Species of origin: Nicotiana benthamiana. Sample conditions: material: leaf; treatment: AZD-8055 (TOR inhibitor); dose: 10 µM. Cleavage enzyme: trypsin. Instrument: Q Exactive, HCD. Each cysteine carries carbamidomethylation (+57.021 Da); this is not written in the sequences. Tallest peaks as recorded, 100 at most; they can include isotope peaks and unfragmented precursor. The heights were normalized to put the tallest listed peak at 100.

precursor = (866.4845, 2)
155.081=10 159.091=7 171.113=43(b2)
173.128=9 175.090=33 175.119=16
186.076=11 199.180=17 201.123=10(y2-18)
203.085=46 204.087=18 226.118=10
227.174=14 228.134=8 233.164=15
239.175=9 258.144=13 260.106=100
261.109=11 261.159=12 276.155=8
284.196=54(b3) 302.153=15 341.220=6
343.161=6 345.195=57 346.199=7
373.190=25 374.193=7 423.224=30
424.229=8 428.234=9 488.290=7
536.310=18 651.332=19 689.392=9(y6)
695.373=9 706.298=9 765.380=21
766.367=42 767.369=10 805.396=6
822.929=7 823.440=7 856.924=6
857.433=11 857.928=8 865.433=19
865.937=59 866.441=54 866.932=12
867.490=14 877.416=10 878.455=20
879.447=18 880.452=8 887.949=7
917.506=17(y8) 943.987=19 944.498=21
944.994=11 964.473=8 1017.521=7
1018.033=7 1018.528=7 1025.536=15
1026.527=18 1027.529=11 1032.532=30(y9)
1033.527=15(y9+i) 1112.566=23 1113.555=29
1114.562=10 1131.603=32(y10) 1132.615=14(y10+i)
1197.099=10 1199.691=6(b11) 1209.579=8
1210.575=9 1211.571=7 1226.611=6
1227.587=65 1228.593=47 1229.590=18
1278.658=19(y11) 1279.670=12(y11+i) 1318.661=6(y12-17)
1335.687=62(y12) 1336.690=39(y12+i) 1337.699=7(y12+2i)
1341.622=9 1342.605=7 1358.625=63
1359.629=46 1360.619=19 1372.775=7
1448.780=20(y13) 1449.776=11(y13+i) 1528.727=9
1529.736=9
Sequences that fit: {"AVLLGFVDLDRINSSL": "99%"}
PTMs: none; Molecular formula: C78H130N20O24; Explained intensity: 22%; Cleavages seen: 9 of 15; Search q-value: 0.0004; Order taken from the database: A1-V2, L9-D10, I12-L16
Further peaks fit a co-eluting peptide: AMGIMNSFINDIFEK (2+, m/z 865.42): 203.085 is b2 | 260.106 is b3 | 276.155 is y2 | 373.190 is b4 | 423.224 is y3 | 536.310 is y4 | 651.332 is y5 | 765.380 is y6 | 1025.536 is y8 | 1112.566 is y9 | 1226.611 is y10